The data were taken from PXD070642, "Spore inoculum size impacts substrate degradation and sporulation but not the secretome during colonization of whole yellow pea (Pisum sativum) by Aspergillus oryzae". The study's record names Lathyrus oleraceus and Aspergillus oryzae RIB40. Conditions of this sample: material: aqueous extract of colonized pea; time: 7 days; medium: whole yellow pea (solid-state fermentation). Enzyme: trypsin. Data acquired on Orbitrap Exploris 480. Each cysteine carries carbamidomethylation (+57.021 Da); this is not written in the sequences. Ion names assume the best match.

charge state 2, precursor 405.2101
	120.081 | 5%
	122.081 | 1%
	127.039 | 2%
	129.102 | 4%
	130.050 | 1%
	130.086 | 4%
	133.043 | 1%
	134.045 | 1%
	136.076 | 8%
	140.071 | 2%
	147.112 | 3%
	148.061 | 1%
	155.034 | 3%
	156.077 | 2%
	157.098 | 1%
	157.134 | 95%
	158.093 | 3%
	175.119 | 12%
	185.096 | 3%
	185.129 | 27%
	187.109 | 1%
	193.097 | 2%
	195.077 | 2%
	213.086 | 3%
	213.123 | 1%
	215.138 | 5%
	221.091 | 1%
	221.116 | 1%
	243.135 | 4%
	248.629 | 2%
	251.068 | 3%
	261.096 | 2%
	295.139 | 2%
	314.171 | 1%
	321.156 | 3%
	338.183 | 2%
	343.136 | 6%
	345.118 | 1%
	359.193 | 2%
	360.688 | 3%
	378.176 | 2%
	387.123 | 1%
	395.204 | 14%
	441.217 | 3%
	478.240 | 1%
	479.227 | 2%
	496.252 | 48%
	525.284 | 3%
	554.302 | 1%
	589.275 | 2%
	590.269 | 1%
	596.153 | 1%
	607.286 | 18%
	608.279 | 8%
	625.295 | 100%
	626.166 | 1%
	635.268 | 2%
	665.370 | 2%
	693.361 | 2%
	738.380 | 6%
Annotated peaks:
625.295,y5
157.134,a2
496.252,y4
185.129,b2
607.286,y5-H2O
395.204,y3
175.119,y1
136.076,imm. Y
738.380,y6
215.138,int LE-CO
243.135,int LE
321.156,y2-NH3
360.688,y6-H2O 2+
158.093,y1-NH3
378.176,y3-NH3
193.097,int GY-CO
479.227,y4-NH3
248.629,y4 2+
338.183,y2
314.171,b3
478.240,y4-H2O
221.091,int GY
Possible peptides:
1. ALETGYR (almost certain)
Modified residues: none
Molecular formula: C35H56N10O12
Calculated mass: 808.4079 Da
Precursor mass error: -2.8 ppm
Backbone bonds with an ion: 6 of 6
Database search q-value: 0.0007
Measured neutral mass: 808.406 Da